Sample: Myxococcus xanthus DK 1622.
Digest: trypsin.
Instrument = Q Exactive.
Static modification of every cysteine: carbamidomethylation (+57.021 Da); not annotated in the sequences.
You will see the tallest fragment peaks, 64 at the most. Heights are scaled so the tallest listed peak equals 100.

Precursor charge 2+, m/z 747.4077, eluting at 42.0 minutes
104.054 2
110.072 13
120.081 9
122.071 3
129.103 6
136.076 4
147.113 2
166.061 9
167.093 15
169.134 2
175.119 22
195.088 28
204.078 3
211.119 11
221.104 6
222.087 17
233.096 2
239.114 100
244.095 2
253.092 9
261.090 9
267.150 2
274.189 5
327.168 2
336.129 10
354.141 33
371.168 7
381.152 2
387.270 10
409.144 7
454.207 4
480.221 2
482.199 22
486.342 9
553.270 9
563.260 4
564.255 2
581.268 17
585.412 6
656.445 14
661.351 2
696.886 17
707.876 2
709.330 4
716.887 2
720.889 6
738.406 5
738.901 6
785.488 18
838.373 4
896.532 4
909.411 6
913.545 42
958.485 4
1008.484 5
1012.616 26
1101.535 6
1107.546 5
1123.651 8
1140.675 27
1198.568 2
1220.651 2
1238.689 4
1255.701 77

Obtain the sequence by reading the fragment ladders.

The 2+ precursor at m/z 747.4077 corresponds to a neutral mass of 1492.801 Da.

Starting from water plus a proton (19.018), the y series reads from the C-terminus:
y1 175.119: +156.101 = R
y2 274.189: +99.070 = V
y3 387.270: +113.081 = L/I
y4 486.342: +99.072 = V
y5 585.412: +99.070 = V
y6 656.445: +71.033 = A
y7 785.488: +129.043 = E
y8 913.545: +128.057 = Q
y9 1012.616: +99.071 = V
y10 1140.675: +128.059 = Q
y11 1255.701: +115.026 = D
Remaining mass between the last y ion and MH+: 238.11 = possibly H + T (order not shown)

b ions read from the N-terminal end; the starting point is a proton (1.007):
b2 239.114: +238.107 = possibly H + T (order not shown)
b3 354.141: +115.027 = D
b4 482.199: +128.058 = Q
b5 581.268: +99.069 = V
b6 709.330: +128.062 = Q
b7 838.373: +129.043 = E
b8 909.411: +71.038 = A
b9 1008.484: +99.073 = V
b10 1107.546: +99.062 = V
Spacing between the final b ion and MH+ minus water: 368.25 = a stretch of undetermined residues

What the steps support is [238.107 Da]DQVQEAVVLVR; they leave the rest open. Read L as L or I.

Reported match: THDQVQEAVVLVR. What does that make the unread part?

TH weighs 238.107, for the gap of 238.107.
Total: 1492.800 Da calculated, 1492.801 Da from the precursor.

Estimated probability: 99%
Marked peaks:
b2	239.114
y11	1255.701
y8	913.545
b3	354.141
y10	1140.675
y9	1012.616
y1	175.119
b4	482.199
y7	785.488
b5	581.268
y12²⁺	696.886
y6	656.445
imm H	110.072
a2	211.119
b3-H2O	336.129
y3	387.270
internal-HD	253.092
y4	486.342
a5	553.270
y10-NH3	1123.651
parent-NH3²⁺	738.901
y5	585.412
b8	909.411
b2-H2O	221.104
b9	1008.484
b10	1107.546
y2	274.189
parent-H2O²⁺	738.406
y8-NH3	896.532
b7	838.373
b6	709.330
y11-NH3	1238.689
a4	454.207
b5-H2O	563.260
internal-HDQ	381.152
internal-HDQV	480.221
internal-DQ	244.095